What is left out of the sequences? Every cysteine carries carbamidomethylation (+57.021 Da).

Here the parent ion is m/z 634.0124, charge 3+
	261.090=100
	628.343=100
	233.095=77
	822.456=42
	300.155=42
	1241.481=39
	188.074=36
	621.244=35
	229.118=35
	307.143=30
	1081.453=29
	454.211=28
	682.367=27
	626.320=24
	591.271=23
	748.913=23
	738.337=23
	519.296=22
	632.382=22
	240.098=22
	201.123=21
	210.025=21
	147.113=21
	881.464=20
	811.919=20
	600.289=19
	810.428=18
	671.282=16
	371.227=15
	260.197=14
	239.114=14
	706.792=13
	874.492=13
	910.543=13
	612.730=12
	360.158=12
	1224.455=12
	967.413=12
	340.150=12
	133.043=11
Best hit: QQFGRPLAQNQLMQLK (probable)
Molecular formula: C83H138N26O23S; Calculated monoisotopic mass: 1899.0149 Da; Intensity explained: 41%; Backbone bonds with an ion: 5 of 15; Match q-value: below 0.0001; Protein match: Probable glutaryl-CoA dehydrogenase, mitochondrial (F54D5.7, Q20772); Species: Caenorhabditis elegans; Precursor neutral mass: 1899.015 Da; Order taken from the database: F3-Q11, M13-Q14
Peak annotations:
* 147.113 = y1
* 239.114 = b2-H2O
* 240.098 = b2-NH3
* 260.197 = y2
* 300.155 = b5-H2O++
* 371.227 = y3-NH3
* 519.296 = y4
* 600.289 = b5-NH3
* 626.320 = b11-NH3++
* 628.343 = prec-NH3+++
* 632.382 = y5
* 682.367 = b12-H2O++
* 810.428 = b7-NH3
* 811.919 = b14-H2O++
* 822.456 = y14++
* 881.464 = b8-NH3
Further peaks fit a co-eluting peptide: MEVEAVCNNDFHFCK (3+, m/z 633.93): b2 261.090, y2 307.143, b3 360.158, y3 454.211, y4 591.271, y5 738.337, y7 967.413, y8 1081.453, y9 1241.481

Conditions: organism=Caenorhabditis elegans. Proteins were digested with trypsin. The data come from Q Exactive.